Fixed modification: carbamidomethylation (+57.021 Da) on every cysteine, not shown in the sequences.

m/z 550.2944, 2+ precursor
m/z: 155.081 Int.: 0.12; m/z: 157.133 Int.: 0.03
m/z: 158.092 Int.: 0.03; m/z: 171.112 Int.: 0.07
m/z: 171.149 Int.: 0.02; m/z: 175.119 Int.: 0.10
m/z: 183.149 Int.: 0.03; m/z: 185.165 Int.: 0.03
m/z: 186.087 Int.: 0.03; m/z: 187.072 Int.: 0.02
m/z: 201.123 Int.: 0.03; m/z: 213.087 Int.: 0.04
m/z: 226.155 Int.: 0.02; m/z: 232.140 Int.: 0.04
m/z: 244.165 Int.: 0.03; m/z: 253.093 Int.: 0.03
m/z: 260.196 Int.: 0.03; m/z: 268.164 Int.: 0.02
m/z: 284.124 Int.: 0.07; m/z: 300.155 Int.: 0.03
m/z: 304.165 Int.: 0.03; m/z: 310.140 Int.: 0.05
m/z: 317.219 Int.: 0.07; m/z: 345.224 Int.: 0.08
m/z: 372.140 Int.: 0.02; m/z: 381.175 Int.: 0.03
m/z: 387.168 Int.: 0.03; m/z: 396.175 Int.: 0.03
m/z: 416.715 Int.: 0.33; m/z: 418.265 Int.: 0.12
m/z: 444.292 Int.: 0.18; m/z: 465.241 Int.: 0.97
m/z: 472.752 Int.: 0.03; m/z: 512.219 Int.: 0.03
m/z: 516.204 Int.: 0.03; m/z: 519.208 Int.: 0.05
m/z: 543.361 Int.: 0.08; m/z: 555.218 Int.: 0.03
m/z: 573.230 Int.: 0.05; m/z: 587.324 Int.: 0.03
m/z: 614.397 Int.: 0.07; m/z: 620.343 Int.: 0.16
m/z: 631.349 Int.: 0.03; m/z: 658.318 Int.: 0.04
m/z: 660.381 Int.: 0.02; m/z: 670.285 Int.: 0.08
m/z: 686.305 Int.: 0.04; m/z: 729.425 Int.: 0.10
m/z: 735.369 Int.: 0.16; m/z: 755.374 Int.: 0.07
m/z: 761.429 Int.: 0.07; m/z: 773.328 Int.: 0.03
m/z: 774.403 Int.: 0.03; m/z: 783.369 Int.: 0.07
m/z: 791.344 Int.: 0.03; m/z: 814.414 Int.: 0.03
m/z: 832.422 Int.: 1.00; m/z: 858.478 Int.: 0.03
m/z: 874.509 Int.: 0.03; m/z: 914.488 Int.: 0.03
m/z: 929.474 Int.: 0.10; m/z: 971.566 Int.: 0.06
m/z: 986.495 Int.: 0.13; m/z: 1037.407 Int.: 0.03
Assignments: 260.20 y2 +IK; 317.22 y3 +G; 418.27 y4 +T; 620.34 y6 +AM; 735.37 y7 +D; 832.42 y8 +P; 416.72 y8²⁺; 929.47 y9 +P; 465.24 y9²⁺; 986.50 y10 +G; 171.11 b2 +LG; 268.16 b3 +P; 783.37 b8; 814.41 y8-H2O; 755.37 a8; 155.08 int GP; 187.07 int DA; 213.09 int PD; 284.12 int PDA; 310.14 int PPD; 381.18 int PPDA; 512.22 int PPDAM; 573.23 int PDAMTG
Candidates, best first:
1. LGPPDAMTGIK, secure
Modified residues: none
Calculated mass: 1098.5743 Da
Precursor mass error: -0.1 ppm
Measured neutral mass: 1098.574 Da

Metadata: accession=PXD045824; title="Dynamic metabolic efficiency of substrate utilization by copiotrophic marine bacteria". Species listed for the study: Alteromonas macleodii and Ruegeria pomeroyi DSS-3. Conditions of this sample: strain: DSS-3; material: cells; medium: acetate. The protease here was trypsin. Acquisition was done on Orbitrap Fusion.